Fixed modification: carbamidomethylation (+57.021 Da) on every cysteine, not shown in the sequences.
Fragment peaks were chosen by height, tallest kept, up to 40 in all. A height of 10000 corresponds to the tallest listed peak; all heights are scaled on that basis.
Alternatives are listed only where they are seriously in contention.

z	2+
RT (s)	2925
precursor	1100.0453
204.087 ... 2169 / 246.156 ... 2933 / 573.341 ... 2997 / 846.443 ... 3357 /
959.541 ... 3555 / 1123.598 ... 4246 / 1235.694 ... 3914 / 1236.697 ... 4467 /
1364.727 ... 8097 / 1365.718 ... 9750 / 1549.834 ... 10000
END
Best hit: MASSSGEGKELYLSWVVEAR 90%
Modifications: none | Formula: C96H151N25O32S | Calculated mass: 2198.0678 Da | Precursor error: +3.8 ppm | Share of listed intensity explained: 71% | Bonds covered: 7 of 19 | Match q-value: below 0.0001 | Measured neutral mass: 2198.076 Da | Order not fixed by the main ion series: M1-E7, G8-K9, L11-Y12, S14-W15, V16-E18, A19-R20
Fragment ions:
ion	m/z
y2	246.156
y5	573.341
y7	846.443
y8	959.541
y10	1235.694
y10 M+1	1236.697
y11	1364.727
y13	1549.834

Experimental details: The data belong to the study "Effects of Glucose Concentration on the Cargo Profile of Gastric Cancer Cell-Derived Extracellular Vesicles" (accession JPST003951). Sample source (organism): Mus musculus. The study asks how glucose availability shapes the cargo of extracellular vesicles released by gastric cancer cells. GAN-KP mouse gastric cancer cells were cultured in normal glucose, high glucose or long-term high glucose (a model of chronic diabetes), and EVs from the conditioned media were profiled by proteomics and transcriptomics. Recorded for this sample: strain: GAN-KP gastric cancer cells; material: extracellular vesicles from conditioned medium. The protease used was trypsin. Spectra were acquired on Q Exactive.